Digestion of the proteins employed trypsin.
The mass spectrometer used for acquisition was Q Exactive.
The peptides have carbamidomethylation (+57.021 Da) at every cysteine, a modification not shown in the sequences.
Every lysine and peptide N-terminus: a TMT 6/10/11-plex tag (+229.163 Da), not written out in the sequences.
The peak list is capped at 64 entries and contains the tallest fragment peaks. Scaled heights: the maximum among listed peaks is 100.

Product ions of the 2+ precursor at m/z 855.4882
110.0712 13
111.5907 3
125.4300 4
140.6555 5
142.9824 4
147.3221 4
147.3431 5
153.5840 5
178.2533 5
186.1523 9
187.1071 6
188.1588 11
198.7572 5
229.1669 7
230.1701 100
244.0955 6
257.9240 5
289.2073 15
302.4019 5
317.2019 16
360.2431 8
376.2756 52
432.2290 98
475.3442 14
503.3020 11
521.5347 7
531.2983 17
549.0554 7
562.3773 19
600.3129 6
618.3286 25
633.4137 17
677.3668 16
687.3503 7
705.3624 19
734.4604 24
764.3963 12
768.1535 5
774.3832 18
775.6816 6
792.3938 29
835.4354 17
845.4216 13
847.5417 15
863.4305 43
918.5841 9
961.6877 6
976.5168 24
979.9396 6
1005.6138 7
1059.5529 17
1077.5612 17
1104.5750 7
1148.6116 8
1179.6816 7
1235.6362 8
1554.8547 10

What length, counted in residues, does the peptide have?
Residue count: 13.

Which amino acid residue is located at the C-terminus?
Lysine, K.

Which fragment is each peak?
376.28 [y1]; 475.34 [y2]; 562.38 [y3]; 633.41 [y4]; 734.46 [y5]; 847.54 [y6]; 918.58 [y7]; 1005.61 [y8]; 1179.68 [y10]; 317.20 [b1]; 432.23 [b2]; 531.30 [b3]; 618.33 [b4]; 705.36 [b5]; 792.39 [b6]; 863.43 [b7]; 976.52 [b8]; 1077.56 [b9]; 1235.64 [b11]; 600.31 [b4-H2O]; 687.35 [b5-H2O]; 774.38 [b6-H2O]; 845.42 [b7-H2O]; 1059.55 [b9-H2O]; 289.21 [a1]; 677.37 [a5]; 764.40 [a6]; 835.44 [a7]; 187.11 [internal-VS]; 230.17 [whole tag]

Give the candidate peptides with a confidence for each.
SDVSSSALTASVK [99%]

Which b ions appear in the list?
b1, b2, b3, b4, b5, b6, b7, b8, b9 and b11.

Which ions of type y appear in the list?
y1, y2, y3, y4, y5, y6, y7, y8 and y10.

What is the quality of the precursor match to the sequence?
Referenced to the computed m/z of 855.4879, the error is +0.3 ppm.

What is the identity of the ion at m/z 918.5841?
m/z: 918.5841 | Ion: y7 | Description: the last 7 residues (ALTASVK), charge 1+